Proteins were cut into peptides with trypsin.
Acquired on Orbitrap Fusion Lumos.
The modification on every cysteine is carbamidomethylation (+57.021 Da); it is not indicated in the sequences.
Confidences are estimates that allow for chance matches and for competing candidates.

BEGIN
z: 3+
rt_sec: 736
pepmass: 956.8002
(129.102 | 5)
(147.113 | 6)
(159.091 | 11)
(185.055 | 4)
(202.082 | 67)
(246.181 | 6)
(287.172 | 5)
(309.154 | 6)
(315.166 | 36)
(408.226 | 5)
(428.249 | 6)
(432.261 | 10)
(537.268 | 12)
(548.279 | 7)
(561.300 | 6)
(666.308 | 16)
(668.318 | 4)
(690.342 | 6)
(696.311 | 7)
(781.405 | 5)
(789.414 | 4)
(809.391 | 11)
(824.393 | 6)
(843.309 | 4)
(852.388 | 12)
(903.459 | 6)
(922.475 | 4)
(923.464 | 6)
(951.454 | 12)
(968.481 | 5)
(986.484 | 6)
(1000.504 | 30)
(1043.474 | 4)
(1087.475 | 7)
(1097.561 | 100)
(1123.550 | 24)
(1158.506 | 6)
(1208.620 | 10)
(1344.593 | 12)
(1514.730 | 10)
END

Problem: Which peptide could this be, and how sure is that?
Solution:
1. SNILWDKEHIYDEQPPNVEEWVK, probability 99%

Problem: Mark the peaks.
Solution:
147.113,y1
246.181,y2
432.261,y3
561.300,y4
690.342,y5
789.414,y6
903.459,y7
1000.504,y8
1097.561,y9
202.082,b2
315.166,b3
428.249,b4
986.484,b8
1123.550,b9
1514.730,b12
129.102,y1-H2O
185.055,b2-NH3
968.481,b8-H2O
287.172,a3
309.154,int(PPN)
408.226,int(PPNV)
537.268,int(PPNVE)
666.308,int(PPNVEE)
159.091,W immonium